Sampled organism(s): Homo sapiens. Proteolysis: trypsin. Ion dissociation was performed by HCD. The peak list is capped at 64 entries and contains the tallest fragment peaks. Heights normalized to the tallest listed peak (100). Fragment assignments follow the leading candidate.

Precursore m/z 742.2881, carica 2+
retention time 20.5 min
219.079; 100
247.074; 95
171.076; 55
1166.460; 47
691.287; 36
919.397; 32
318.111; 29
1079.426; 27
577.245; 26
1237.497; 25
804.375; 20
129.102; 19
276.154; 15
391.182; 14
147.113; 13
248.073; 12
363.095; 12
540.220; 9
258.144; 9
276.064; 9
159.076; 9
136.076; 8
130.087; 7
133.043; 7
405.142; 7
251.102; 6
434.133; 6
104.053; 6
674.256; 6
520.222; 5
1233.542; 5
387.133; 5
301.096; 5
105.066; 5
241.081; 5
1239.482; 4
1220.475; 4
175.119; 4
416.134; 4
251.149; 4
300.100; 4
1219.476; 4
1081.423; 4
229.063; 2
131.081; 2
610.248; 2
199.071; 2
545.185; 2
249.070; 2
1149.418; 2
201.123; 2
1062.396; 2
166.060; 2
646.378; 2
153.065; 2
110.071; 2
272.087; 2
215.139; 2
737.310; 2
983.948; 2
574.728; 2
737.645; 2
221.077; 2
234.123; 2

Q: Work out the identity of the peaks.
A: 147.11 is y1 +K; 276.15 is y2 +E; 391.18 is y3 +D; 520.22 is y4 +E; 577.25 is y5 +G; 691.29 is y6 +N; 804.38 is y7 +I; 919.40 is y8 +D; 1079.43 is y9 +C(cam); 540.22 is y9(2+); 1166.46 is y10 +S; 1237.50 is y11 +A; 247.07 is b2 +DM; 318.11 is b3 +A; 405.14 is b4 +S; 129.10 is y1-H2O; 130.09 is y1-NH3; 258.14 is y2-H2O; 674.26 is y6-NH3; 1062.40 is y9-NH3; 574.73 is y10-H2O(2+); 1219.48 is y11-H2O; 1220.48 is y11-NH3; 610.25 is y11-H2O(2+); 229.06 is b2-H2O; 300.10 is b3-H2O; 387.13 is b4-H2O; 219.08 is a2; 131.08 is internal AS-CO; 159.08 is internal AS; 276.06 is internal C(cam)D; 363.10 is internal SC(cam)D; 434.13 is internal ASC(cam)D; 104.05 is imm. M; 133.04 is imm. C(cam)

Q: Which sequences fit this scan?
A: {"DMASC(cam)DINGEDEK": 0.99}

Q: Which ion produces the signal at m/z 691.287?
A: Assignment for m/z 691.287: y6, i.e. the last 6 residues (NGEDEK), charge 1+.

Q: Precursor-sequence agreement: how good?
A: The mass error is +0.9 ppm, as the calculated m/z is 742.2874.